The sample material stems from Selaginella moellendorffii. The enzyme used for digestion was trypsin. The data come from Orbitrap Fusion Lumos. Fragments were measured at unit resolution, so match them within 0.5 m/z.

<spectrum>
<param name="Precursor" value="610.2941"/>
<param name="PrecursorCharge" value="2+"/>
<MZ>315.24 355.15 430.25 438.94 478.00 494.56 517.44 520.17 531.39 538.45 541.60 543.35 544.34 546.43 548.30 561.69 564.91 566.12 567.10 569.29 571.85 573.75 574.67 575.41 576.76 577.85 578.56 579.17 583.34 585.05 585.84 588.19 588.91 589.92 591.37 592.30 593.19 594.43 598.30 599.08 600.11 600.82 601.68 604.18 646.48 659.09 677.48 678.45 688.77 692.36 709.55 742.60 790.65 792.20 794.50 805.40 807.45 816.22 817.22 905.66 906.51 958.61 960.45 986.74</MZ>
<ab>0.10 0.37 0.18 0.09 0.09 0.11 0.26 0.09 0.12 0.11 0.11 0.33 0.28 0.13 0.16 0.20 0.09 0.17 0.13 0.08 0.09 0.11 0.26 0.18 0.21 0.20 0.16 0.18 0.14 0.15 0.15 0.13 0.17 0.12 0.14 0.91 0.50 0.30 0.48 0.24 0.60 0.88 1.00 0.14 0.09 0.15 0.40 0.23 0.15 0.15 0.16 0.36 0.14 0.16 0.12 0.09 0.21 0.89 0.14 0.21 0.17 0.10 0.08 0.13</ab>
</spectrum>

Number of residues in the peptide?
It has 12 residues.

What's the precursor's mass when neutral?
1218.574 Da; that is (m/z − 1.00728) times 2.

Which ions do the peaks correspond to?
{"601.68": "p-H2O 2+", "677.48": "y7", "543.35": "b5", "517.44": "y10 2+", "678.45": "y7 isotope", "905.66": "y9", "430.25": "b4", "548.30": "y6", "790.65": "y8", "531.39": "y6-NH3", "315.24": "b3"}

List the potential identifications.
* DAQDIESGGISK (confidence 0.99)

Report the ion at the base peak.
The ion p-H2O 2+ accounts for m/z 601.68: the whole peptide after loss of water.

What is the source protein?
ABC transporter domain-containing protein (SELMODRAFT_131727, D8T4N4), residues 794 to 805.

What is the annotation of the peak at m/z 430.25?
Identity of m/z 430.25: b4 - the first 4 residues (DAQD), charge 1+.